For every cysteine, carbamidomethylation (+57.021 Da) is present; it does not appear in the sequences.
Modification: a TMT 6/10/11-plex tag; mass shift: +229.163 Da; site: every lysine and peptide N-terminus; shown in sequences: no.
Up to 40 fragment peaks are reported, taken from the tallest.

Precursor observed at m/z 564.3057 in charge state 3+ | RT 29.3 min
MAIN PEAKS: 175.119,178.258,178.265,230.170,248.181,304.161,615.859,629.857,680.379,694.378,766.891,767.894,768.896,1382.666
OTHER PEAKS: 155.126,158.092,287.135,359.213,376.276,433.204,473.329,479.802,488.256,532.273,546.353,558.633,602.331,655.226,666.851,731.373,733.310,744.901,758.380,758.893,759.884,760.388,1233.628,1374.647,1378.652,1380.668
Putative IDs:
1. EELKGNEEER	high, 99%
Modifications: only the fixed ones; Molecular formula: C65[13C]8H121N17[15N]2O26; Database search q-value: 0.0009; Observed mass: 1689.895 Da
Marked peaks:
230.170,cleaved tag
304.161,y2
175.119,y1
694.378,b8^2+
629.857,b7^2+
479.802,b4^2+
758.893,b9^2+
488.256,b2
433.204,y3
359.213,b1
602.331,y8^2+
733.310,y6
158.092,y1-17
666.851,y9^2+
287.135,y2-17
558.633,parent-17^3+

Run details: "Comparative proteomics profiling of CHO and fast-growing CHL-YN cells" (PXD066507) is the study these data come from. Sample origin: Cricetulus griseus. Experimental condition: tmt channels: CHO-K1-IgG cells, CHL-YN-IgG cells, lung tissue (triplicates); fraction: 23. Protease used: trypsin. MS instrument: Orbitrap Fusion Lumos | fragmentation: HCD.